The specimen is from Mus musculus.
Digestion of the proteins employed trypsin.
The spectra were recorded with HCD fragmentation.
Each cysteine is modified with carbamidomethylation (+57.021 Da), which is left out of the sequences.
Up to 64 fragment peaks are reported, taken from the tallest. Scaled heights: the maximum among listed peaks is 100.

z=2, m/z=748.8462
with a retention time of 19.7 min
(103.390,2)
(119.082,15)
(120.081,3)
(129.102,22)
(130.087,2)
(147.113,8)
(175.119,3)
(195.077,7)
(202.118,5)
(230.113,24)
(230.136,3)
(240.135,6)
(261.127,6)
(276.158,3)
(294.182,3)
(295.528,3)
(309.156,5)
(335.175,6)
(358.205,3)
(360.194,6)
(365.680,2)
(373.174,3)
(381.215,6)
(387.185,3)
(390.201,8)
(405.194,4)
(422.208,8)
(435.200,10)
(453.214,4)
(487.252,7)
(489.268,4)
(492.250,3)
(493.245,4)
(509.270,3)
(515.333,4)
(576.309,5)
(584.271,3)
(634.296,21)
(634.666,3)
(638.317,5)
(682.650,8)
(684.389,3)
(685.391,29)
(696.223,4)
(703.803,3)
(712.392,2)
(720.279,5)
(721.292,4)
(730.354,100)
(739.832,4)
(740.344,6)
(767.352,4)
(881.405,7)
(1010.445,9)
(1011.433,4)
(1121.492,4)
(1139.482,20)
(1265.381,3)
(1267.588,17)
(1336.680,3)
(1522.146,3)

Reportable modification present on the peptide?
No, nothing to report.

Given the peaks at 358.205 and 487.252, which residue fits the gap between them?
The step is 129.047; glutamate (E) has residue mass 129.043 and matches it.

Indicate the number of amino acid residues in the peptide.
12 residues long.

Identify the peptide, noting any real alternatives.
TQKEENEEQSFK (prob. 0.99)

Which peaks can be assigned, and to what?
120.081  imm F
129.102  y1-H2O
130.087  y1-NH3
147.113  y1
202.118  a2
230.113  b2
294.182  y2
358.205  b3
381.215  y3
387.185  int(KEE)
487.252  b4
492.250  y4-NH3
509.270  y4
634.296  y10++
638.317  y5
739.832  precursor-H2O++
740.344  precursor-NH3++
767.352  y6
881.405  y7
1010.445  y8
1121.492  y9-H2O
1139.482  y9
1267.588  y10

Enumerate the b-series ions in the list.
b2, b3 and b4.